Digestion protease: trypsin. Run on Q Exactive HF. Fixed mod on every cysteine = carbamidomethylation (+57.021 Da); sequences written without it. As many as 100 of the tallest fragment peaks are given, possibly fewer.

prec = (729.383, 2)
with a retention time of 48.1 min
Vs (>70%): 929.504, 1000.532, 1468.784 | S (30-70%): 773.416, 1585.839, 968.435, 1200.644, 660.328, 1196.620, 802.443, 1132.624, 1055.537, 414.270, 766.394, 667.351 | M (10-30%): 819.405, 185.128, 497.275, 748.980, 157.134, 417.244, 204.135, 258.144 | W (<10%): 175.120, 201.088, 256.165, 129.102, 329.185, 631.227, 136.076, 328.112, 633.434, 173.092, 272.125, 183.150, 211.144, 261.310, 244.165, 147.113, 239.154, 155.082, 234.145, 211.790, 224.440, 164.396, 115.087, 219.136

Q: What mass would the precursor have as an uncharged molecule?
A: 1456.751 Da = 2 × (m/z − 1.00728).

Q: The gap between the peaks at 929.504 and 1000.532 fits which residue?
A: A difference of 71.028 is observed; it matches alanine (A), residue mass 71.037.

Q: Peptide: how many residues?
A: 15 residues long.

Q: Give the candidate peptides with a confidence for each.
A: SGLAEAGVLGADLER
Confidence in the match: firm

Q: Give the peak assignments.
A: 157.134 = LA-CO internal, 173.092 = AE-CO internal, 175.120 = y1, 185.128 = LA internal, 201.088 = AE internal, 258.144 = b3, 272.125 = AEA internal, 329.185 = b4, 417.244 = y3, 660.328 = y6, 667.351 = b8-H2O, 773.416 = y7, 929.504 = y9, 1000.532 = y10, 1200.644 = y12

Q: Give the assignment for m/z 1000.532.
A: Peak m/z 1000.532 -> y10: the last 10 residues (AGVLGADLER), charge 1+.

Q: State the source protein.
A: RNB domain-containing protein (CHLRE_03g208100v5, A0A2K3DYW2), residues 782 to 796.

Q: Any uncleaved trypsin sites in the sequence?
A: The peptide contains none.

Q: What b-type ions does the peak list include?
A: b3 and b4.